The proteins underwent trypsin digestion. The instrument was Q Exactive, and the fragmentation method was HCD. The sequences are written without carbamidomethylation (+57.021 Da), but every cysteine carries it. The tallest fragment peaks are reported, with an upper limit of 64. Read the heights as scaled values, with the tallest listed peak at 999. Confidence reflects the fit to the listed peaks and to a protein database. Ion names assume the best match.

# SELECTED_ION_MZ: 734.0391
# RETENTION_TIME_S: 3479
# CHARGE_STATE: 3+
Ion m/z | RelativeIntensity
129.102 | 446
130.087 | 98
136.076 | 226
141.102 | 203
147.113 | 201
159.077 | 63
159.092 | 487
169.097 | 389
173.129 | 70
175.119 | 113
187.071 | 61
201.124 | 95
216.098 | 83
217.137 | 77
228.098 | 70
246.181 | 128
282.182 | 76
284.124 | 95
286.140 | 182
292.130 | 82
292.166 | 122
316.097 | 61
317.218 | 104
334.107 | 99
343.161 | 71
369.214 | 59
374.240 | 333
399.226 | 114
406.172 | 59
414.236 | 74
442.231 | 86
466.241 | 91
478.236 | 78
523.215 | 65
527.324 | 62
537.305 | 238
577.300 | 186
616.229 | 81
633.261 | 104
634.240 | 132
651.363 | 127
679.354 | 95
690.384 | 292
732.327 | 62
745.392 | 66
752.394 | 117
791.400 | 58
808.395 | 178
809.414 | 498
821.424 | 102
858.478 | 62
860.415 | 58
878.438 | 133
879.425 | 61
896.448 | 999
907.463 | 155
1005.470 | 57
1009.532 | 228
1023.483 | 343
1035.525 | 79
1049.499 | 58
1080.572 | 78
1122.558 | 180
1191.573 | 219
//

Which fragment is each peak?
147.113 [y1], 246.181 [y2], 317.218 [y3], 374.240 [y4], 537.305 [y5], 752.394 [y7], 809.414 [y8], 896.448 [y9], 1009.532 [y10], 1080.572 [y11], 292.166 [b2], 577.300 [b5], 690.384 [b6], 821.424 [b7], 1023.483 [b9], 1191.573 [b11], 129.102 [y1-H2O], 130.087 [y1-NH3], 791.400 [y8-H2O], 878.438 [y9-H2O], 879.425 [y9-NH3], 1005.470 [b9-H2O], 141.102 [PA-CO internal], 169.097 [PA internal], 173.129 [IS-CO internal], 187.071 [GE internal], 201.124 [IS internal], 216.098 [TN internal], 282.182 [PAI internal], 284.124 [DPA internal], 286.140 [GEV internal], 292.130 [YGA internal], 316.097 [MSD-H2O internal], 334.107 [MSD internal], 369.214 [PAIS internal], 399.226 [GEVI internal], 406.172 [NYGA internal], 414.236 [KGEV internal], 136.076 [Y immonium]

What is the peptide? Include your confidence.
YKGEVIMSDPAISGTNYGAVK
Assignment confidence: 0.99
Probably co-isolated: SAWSQVENVYQR, charge 2, m/z 733.86; its peaks: 159.077 [b2], 175.119 [y1], 466.241 [y3], 679.354 [y5], 808.395 [y6], 907.463 [y7], 1035.525 [y8], 1122.558 [y9]